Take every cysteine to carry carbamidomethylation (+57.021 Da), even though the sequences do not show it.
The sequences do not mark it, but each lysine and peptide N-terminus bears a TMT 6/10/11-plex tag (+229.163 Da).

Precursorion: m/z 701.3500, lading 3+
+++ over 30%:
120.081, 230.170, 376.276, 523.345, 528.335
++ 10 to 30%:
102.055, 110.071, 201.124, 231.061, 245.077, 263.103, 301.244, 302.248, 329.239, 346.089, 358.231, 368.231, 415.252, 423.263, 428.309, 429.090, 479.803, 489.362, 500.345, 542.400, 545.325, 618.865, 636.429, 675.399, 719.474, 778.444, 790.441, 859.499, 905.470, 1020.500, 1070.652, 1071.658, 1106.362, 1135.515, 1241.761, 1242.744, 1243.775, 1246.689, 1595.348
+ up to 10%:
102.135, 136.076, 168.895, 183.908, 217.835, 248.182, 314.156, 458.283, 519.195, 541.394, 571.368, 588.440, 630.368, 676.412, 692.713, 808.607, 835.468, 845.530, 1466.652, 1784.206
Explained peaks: 102.055 Imm-E, 120.081 Imm-F, 230.170 intact tag, 346.089 internal DDD, 358.231 b1, 376.276 y1, 415.252 b2, 500.345 a3, 523.345 y2, 528.335 b3, 636.429 y3, 675.399 b4, 790.441 b5, 905.470 b6, 1020.500 b7, 1135.515 b8
Plausible peptides:
* QGLFDDDDESDLFK, probability 0.99
Mods: only the fixed ones
Formula: C87[13C]8H142N18[15N]2O33
Share of listed intensity explained: 47%
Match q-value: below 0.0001
Observed mass: 2101.028 Da

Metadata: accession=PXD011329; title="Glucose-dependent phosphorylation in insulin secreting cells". The material is from Rattus norvegicus. Conditions of this sample: strain: INS-1E; material: cell lysate; medium: Krebs-Ringer bicarbonate HEPES buffer; multiplexed conditions: high glucose 16.7 mM and low glucose 2.5 mM at 5, 30 and 60 min. The protease used was trypsin. Tandem mass spectra were obtained on LTQ Orbitrap Elite.